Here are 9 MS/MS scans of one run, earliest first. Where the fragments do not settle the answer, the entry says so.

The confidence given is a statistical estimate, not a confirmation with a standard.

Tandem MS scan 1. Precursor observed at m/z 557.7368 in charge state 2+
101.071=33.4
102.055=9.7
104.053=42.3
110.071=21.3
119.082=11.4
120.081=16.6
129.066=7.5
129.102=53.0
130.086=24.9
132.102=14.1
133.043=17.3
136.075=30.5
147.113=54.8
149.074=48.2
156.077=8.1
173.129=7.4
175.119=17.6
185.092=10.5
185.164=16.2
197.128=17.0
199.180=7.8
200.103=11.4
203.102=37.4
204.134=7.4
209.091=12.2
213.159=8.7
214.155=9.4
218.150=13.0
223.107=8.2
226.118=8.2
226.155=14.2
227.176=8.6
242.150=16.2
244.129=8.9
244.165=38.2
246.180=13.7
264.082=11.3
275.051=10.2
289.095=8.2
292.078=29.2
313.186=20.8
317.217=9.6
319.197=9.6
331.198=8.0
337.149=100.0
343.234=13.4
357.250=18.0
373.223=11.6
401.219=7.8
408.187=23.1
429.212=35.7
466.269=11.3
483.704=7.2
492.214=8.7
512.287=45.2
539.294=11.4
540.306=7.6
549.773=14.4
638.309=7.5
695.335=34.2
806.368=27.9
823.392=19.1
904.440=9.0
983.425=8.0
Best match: MC[+57.0215]QGGDFTAK - confident
Modifications: carbamidomethylation on C2 | Monoisotopic mass: 1113.4583 Da | Error: +0.7 ppm | Bonds covered: 8 of 9 | Measured neutral mass: 1113.459 Da | Residues the ladder does not order: G5-D6
Assignments: y1 at 147.113, y1-H2O at 129.102, imm. M at 104.053, y7 at 695.335, imm. Q at 101.071, b2 at 292.078, y8-NH3 at 806.368, y1-NH3 at 130.086, y8 at 823.392, imm. C(cam) at 133.043, imm. F at 120.081, y2 at 218.150, y4 at 466.269, a2 at 264.082, y3 at 319.197, y9 2+ at 492.214, y9 at 983.425, y6 at 638.309, y9-NH3 2+ at 483.704

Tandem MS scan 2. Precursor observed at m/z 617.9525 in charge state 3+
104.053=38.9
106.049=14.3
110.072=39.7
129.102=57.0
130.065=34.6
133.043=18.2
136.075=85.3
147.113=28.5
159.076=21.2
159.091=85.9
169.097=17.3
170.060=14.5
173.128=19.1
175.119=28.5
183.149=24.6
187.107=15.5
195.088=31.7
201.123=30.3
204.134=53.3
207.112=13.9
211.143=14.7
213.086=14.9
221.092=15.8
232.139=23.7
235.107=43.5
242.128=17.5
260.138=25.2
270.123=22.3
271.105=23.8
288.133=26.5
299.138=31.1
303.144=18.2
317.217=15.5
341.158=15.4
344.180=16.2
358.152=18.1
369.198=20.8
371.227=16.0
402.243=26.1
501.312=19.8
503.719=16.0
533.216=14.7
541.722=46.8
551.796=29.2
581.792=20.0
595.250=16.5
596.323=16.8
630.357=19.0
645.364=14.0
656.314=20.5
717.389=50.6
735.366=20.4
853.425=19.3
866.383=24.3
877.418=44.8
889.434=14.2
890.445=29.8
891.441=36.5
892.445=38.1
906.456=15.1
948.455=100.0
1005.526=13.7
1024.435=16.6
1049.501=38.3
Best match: GHYLNATAGTC[+57.0215]EEMIK[+57.0215] - doubtful; GHYLNATAGTC[+57.0215]E[+57.0215]EMIK - doubtful; GHYLNATAGTC[+57.0215]EE[+57.0215]MIK - doubtful; GHYLNATAGTC[+57.0215]EEM[+57.0215]IK - doubtful
Localization is not certain.
Measured neutral mass: 1850.836 Da
Assignments, taking the likeliest candidate: imm. Y at 136.075, y1 at 204.134, imm. H at 110.072, imm. M at 104.053, b2 at 195.088, y6 at 866.383, b6 at 656.314, imm. C(cam) at 133.043, b3 at 358.152, y8 at 1024.435, y8-H2O 2+ at 503.719, y2 at 317.217, y1-NH3 at 187.107

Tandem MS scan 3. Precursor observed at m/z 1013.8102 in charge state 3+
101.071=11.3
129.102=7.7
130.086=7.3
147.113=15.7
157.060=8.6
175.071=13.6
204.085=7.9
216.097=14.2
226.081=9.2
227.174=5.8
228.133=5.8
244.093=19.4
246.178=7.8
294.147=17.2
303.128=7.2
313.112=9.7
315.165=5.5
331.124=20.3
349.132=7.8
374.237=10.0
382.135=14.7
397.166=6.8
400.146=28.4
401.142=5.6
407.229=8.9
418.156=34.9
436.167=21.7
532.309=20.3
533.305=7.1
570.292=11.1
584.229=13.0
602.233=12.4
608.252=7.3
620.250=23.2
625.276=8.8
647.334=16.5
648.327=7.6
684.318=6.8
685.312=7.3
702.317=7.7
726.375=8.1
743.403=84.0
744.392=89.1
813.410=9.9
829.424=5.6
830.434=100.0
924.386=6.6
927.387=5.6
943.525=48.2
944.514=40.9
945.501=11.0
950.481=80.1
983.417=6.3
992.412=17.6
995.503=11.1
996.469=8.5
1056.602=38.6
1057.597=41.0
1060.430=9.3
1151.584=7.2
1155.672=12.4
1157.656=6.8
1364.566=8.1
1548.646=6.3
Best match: SSSSSPSPDLDSSSSSSSSQVLLSPNGTGAVK - fairly confident
Modifications: none | Monoisotopic mass: 3038.4164 Da | Error: -2.5 ppm | Bonds covered: 14 of 31 | Measured neutral mass: 3038.409 Da | Residues the ladder does not order: P6-S7, P8-D11, S12-Q20, P25-N26, G27-T28, G29-A30
Assignments: y9 at 830.434, y8 at 743.403, y10 at 943.525, y11 13C at 1057.597, y11 at 1056.602, b5-H2O at 418.156, b7 at 620.250, b5 at 436.167, b4-H2O at 331.124, y6 at 532.309, b3-H2O at 244.093, y1 at 147.113, int SQ at 216.097, b2 at 175.071, b7-H2O at 602.233, y12 at 1155.672, imm. Q at 101.071, y4 at 374.237, y9-NH3 at 813.410, b11 at 1060.430, b2-H2O at 157.060, y8-NH3 at 726.375, b4 at 349.132, y2 at 246.178, y1-H2O at 129.102, y1-NH3 at 130.086, int SSQ at 303.128, int LL at 227.174, int QV at 228.133, y7-NH3 2+ at 315.165

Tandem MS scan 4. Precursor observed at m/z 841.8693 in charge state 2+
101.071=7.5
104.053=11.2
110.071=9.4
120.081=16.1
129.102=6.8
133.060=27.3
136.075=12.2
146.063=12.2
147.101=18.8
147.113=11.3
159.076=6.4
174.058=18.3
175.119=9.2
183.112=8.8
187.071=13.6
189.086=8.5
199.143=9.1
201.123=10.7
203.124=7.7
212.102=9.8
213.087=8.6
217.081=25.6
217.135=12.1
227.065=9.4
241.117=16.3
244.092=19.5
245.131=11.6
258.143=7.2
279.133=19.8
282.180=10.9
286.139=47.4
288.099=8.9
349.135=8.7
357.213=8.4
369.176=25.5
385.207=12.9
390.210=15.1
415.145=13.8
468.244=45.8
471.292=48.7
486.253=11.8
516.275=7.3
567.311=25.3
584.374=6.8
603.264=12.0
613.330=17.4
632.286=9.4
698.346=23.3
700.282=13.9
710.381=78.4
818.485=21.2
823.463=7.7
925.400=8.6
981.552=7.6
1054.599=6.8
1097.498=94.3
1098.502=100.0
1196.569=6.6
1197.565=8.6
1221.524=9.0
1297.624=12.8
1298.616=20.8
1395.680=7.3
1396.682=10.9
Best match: GC[+57.0215]TMLHPGYGFLSEN - doubtful
Measured neutral mass: 1681.724 Da
Assignments: y1 at 133.060, y2-H2O at 244.092, imm. F at 120.081, b6 at 700.282, imm. Y at 136.075, imm. M at 104.053, imm. H at 110.071, b11 at 1221.524, y3 at 349.135

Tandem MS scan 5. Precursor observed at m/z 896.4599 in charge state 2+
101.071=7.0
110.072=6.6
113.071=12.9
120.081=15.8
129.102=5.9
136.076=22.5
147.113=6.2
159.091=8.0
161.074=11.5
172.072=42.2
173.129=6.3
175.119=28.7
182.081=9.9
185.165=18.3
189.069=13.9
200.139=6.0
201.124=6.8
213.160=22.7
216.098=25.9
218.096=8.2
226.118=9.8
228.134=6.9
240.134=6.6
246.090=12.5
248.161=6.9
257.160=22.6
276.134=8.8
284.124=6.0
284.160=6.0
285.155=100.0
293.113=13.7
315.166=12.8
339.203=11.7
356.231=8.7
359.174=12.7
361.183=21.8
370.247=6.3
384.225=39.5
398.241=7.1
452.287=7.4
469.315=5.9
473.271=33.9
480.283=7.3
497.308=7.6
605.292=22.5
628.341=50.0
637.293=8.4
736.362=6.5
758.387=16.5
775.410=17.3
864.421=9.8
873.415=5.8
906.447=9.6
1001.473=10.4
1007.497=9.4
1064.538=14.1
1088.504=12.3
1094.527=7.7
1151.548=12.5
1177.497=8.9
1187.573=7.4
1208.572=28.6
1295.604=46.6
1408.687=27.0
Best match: GNIVLSGGSTMFPGIADR - confident
Modifications: none | Monoisotopic mass: 1790.8985 Da | Error: +3.8 ppm | Bonds covered: 13 of 17 | Measured neutral mass: 1790.905 Da | Residues the ladder does not order: G1-N2, P13-I15, A16-D17
Assignments: b3 at 285.155, y6 at 628.341, y13 at 1295.604, b2 at 172.072, b4 at 384.225, y1 at 175.119, y12 at 1208.572, y14 at 1408.687, int IV at 213.160, a3 at 257.160, y3 at 361.183, int IV-CO at 185.165, y7 at 775.410, y7-NH3 at 758.387, imm. F at 120.081, int LSGG at 315.166, y11 at 1151.548, int PGIA at 339.203, y8 at 906.447, y9 at 1007.497, a4 at 356.231, y10 at 1094.527, b5 at 497.308, b5-NH3 at 480.283, int NI at 228.134, int LS at 201.124, int LS-CO at 173.129, int NI-CO at 200.139, a5 at 469.315

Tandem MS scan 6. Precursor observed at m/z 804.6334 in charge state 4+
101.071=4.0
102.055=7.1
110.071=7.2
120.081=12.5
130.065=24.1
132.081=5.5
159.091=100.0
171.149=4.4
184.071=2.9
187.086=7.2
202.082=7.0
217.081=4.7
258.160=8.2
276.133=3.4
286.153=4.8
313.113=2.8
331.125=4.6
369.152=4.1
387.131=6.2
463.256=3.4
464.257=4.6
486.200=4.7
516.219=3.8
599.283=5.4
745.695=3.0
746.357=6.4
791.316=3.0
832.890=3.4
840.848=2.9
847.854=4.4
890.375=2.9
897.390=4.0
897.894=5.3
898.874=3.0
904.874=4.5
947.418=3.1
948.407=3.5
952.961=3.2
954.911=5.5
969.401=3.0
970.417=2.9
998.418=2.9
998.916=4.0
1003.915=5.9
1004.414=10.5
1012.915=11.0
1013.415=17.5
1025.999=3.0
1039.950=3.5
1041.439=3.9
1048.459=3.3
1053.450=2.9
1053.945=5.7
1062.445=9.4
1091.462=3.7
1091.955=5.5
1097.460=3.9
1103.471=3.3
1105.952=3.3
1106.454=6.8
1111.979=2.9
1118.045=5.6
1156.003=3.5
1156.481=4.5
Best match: none found
Measured neutral mass: 3214.504 Da

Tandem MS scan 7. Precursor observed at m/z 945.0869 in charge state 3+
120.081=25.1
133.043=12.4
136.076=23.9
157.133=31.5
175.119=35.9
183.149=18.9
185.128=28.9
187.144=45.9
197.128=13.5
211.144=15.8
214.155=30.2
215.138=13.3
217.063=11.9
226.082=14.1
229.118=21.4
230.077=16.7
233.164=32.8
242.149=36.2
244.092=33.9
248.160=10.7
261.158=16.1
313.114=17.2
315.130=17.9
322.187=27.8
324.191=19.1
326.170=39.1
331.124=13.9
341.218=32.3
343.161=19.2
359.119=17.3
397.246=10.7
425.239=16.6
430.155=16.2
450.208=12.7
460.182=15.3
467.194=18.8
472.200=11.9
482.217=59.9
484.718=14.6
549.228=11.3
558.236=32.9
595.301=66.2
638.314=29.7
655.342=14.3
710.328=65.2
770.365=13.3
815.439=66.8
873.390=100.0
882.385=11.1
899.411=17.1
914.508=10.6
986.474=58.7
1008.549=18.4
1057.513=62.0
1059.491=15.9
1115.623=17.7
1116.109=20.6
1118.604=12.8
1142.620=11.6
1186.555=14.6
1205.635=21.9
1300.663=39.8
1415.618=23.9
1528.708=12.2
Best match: QLVENADEC[+57.0215]M[+15.9949]VLDNEALYDIC[+57.0215]FR - confident
Modifications: carbamidomethylation on C9, oxidation on M10 and carbamidomethylation on C21 | Monoisotopic mass: 2832.2405 Da | Error: -0.6 ppm | Bonds covered: 16 of 22 | Measured neutral mass: 2832.239 Da | Residues the ladder does not order: Q1-L2, E4-A6, C9-V11, D13-N14
Assignments: y6 at 873.390, y4 at 595.301, y5 at 710.328, y8 at 1057.513, y3 at 482.217, y7 at 986.474, b2 at 242.149, y1 at 175.119, int EN at 244.092, b3 at 341.218, int AL-CO at 157.133, a2 at 214.155, b6-NH3 at 638.314, int AL at 185.128, y2 at 322.187, imm. F at 120.081, imm. Y at 136.076, y11 at 1415.618, int VE at 229.118, int VEN at 343.161, b3-NH3 at 324.191, int ENA at 315.130, int DNE at 359.119, b8 at 899.411, int DN at 230.077, int ENAD at 430.155, y9 at 1186.555, b6 at 655.342, int EN-H2O at 226.082, b7 at 770.365, imm. C(cam) at 133.043, y12 at 1528.708, int LDNE at 472.200, b8-NH3 at 882.385

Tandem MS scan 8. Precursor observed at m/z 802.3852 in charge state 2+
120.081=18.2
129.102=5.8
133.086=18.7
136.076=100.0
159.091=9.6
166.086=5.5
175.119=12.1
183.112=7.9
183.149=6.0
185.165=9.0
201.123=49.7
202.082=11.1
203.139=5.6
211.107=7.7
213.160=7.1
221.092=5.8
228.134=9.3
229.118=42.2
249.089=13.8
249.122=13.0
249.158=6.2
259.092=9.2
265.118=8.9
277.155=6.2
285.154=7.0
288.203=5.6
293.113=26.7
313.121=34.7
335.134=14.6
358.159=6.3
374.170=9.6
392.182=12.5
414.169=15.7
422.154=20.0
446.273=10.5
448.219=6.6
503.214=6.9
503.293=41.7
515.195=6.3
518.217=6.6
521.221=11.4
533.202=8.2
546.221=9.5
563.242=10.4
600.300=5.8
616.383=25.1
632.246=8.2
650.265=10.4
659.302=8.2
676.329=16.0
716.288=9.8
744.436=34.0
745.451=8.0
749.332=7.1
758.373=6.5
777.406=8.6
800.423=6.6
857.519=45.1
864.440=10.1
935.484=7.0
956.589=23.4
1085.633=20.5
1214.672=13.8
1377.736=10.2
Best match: DLYGNIVLSGGTTM[+15.9949]F - confident
Modifications: oxidation on M14 | Monoisotopic mass: 1602.7600 Da | Error: -2.6 ppm | Bonds covered: 8 of 14 | Measured neutral mass: 1602.756 Da | Residues the ladder does not order: D1-L2, G4-N5, V7-L8, S9-T12
Assignments: imm. Y at 136.076, a2 at 201.123, b2 at 229.118, y2 at 313.121, imm. F at 120.081, b6 at 676.329, y3 at 414.169, int YGN at 335.134, y2-CH4SO at 249.122, b3 at 392.182, int SGG at 202.082, b5 at 563.242, y9-CH4SO at 864.440, y7 at 716.288, b3-H2O at 374.170, b5-NH3 at 546.221, b6-NH3 at 659.302, b2-H2O at 211.107, int GNI at 285.154, int LYGN at 448.219, b7-NH3 at 758.373, y1 at 166.086

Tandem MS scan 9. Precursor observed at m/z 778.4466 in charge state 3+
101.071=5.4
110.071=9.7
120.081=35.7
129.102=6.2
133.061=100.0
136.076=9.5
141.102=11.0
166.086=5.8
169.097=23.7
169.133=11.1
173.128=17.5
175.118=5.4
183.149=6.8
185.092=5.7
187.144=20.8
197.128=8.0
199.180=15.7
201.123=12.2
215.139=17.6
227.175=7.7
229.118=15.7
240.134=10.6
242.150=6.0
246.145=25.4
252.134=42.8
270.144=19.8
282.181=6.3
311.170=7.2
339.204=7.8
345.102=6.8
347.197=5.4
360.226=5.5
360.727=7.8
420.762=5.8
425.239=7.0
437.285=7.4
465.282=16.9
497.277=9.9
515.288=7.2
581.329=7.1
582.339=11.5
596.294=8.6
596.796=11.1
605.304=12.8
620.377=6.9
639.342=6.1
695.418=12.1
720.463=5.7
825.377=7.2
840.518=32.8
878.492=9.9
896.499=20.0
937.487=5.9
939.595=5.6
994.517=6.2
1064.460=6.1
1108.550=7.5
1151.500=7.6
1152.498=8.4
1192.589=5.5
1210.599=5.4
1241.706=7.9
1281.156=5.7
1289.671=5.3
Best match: AFIHIISNPVNSTVPIAAEVLK - fairly confident
Modifications: none | Monoisotopic mass: 2332.3155 Da | Error: +1.1 ppm | Bonds covered: 7 of 21 | Measured neutral mass: 2332.318 Da | Residues the ladder does not order: A1-I5, S7-N8, N11-T13, P15-K22
Assignments: imm. F at 120.081, y8 at 840.518, b8 at 896.499, b6 at 695.418, b5 at 582.339, b9 2+ at 497.277, b8-H2O at 878.492, imm. H at 110.071, y12 at 1241.706, int NPV at 311.170, int PIAAEV at 581.329, int PIA at 282.181, y1-H2O at 129.102, y8 2+ at 420.762, y9 at 939.595

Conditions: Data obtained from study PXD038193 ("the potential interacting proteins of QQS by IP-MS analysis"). The sample is from Arabidopsis thaliana. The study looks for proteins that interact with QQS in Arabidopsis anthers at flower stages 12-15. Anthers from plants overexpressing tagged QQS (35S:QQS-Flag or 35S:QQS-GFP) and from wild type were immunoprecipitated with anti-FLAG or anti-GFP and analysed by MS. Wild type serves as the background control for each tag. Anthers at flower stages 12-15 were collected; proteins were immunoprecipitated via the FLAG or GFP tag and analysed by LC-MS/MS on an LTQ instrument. Sample details: material: anthers; time: flower stage 12-15; genotype: QQS overexpression (35S:QQS-Flag); extract: anti-FLAG immunoprecipitation. The enzyme used for digestion was trypsin. Measured on LTQ (HCD).